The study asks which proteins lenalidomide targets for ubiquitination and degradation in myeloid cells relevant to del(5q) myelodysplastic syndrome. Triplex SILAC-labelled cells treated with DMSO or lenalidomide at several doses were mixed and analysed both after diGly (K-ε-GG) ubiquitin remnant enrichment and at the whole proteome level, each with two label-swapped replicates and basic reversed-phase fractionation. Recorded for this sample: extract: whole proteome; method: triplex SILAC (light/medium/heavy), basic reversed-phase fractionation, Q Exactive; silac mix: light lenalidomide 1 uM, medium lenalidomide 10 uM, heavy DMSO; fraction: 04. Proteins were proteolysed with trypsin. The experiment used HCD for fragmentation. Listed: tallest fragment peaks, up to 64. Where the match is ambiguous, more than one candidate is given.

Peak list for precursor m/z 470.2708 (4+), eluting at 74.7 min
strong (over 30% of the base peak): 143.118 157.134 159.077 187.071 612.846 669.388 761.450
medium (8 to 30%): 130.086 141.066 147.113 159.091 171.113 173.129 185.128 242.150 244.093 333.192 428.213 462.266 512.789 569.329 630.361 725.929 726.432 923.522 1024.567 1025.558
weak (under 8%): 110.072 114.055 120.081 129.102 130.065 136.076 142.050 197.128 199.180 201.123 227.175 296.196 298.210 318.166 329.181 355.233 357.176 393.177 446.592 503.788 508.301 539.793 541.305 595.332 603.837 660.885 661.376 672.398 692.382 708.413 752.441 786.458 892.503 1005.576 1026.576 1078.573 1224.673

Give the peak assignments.
147.113: y1 +K | 333.192: y2 +W | 630.361: y5 +PSL | 786.458: y6 +R | 923.522: y7 +H | 462.266: y7^2 | 1024.567: y8 +T | 512.789: y8^2 | 569.329: y9^2 +I | 1224.673: y10 +S | 612.846: y10^2 | 669.388: y11^2 +L | 446.592: y11^3 | 725.929: y12^2 +L | 761.450: y13^2 +A | 187.071: b2 +DA | 244.093: b3 +G | 357.176: b4 +I | 428.213: b5 +A | 129.102: y1-18 | 130.086: y1-17 | 503.788: y8-18^2 | 603.837: y10-18^2 | 752.441: y13-18^2 | 159.077: a2 | 329.181: a4 | 143.118: int GI-28 | 157.134: int IA-28 | 171.113: int GI | 173.129: int LS-28 | 185.128: int IA | 199.180: int LL-28 | 201.123: int LS | 227.175: int LL | 242.150: int AGI | 298.210: int IAL | 355.233: int GIAL | 508.301: int ITHR | 110.072: imm H | 159.091: imm W | 726.432: y12^2 13C

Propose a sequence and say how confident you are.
{"DAGIALLSITHRPSLWK": "99%"}

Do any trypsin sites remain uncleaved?
None present.

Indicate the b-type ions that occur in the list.
b2, b3, b4 and b5.

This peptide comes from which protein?
ATP-binding cassette sub-family D member 1 (ABCD1, P33897), residues 649 to 665.

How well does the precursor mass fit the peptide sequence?
Error +0.9 ppm vs. calculated m/z 470.2704.